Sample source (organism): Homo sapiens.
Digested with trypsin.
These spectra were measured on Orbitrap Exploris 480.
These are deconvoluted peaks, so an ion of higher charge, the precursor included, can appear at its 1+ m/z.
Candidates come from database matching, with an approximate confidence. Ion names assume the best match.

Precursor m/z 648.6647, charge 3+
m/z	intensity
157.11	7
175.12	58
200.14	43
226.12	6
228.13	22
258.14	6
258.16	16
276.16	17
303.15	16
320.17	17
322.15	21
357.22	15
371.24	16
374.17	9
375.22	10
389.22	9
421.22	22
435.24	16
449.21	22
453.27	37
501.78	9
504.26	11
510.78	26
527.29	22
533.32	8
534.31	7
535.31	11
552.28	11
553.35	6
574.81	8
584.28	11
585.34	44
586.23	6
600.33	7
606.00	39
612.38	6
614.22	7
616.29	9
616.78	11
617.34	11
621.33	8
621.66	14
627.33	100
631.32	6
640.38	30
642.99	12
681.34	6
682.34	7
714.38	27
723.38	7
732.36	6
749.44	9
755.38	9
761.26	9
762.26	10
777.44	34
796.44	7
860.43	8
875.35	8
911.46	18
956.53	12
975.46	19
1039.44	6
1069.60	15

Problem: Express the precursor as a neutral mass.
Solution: It is 1942.972 Da, since (m/z − 1.00728) × 3 gives that value.

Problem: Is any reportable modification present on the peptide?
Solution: Yes. To report: oxidation on M10 and oxidation on M14.

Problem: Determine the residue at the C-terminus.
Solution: The residue is arginine (R).

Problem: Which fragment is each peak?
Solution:
m/z 175.12: y1 +R
m/z 322.15: y2 +M[+15.9949]
m/z 435.24: y3 +I
m/z 584.28: y9++
m/z 527.29: b4
m/z 640.38: b5 +L
m/z 777.44: b6 +H
m/z 389.22: b6++
m/z 453.27: b7++ +K
m/z 510.78: b8++ +D
m/z 574.81: b9++ +Q
m/z 755.38: b12++ +M[+15.9949]VD
m/z 157.11: y1-H2O
m/z 258.16: y2-CH4SO
m/z 371.24: y3-CH4SO
m/z 585.34: y5-CH4SO
m/z 631.32: y5-H2O
m/z 860.43: y7-CH4SO
m/z 975.46: y8-CH4SO
m/z 552.28: y9-CH4SO++
m/z 501.78: b8-H2O++
m/z 612.38: a5
m/z 749.44: a6
m/z 627.33: parent-CH4SO+++
m/z 642.99: parent-NH3+++

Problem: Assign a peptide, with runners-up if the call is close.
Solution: RQLELHKDQM[+15.9949]VDIM[+15.9949]R
Match confidence: 0.99